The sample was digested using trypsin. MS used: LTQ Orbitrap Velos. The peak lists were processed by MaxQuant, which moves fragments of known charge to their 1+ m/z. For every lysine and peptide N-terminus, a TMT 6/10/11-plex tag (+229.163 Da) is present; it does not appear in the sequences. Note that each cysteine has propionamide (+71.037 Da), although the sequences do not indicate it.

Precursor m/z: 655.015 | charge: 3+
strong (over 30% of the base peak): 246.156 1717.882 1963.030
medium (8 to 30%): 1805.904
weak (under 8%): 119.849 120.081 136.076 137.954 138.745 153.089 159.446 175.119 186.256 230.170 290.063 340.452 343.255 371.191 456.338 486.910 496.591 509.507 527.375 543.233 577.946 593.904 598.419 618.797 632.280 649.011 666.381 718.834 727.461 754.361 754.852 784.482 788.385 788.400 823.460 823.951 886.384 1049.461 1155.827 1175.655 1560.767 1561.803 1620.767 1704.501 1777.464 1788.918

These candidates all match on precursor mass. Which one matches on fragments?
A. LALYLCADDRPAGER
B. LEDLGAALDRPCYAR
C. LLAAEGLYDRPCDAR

C. A count of matched b and y ions gives 6 for A, 6 for B and 16 for C.

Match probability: 99%
Assigned peaks:
- y1, 175.119
- y2, 246.156
- y5, 632.280
- y6, 788.385
- y10²⁺, 618.797
- y12²⁺, 718.834
- b1, 343.255
- b2, 456.338
- b3, 527.375
- b4, 598.419
- b5, 727.461
- b6, 784.482
- b9, 1175.655
- b10²⁺, 666.381
- b13, 1717.882
- b14, 1788.918
- y7-NH3, 886.384
- precursor-H2O³⁺, 649.011
- precursor, 1963.030
- int AEGL, 371.191
- int DRPC, 543.233
- immonium Y, 136.076
- tag ion, 230.170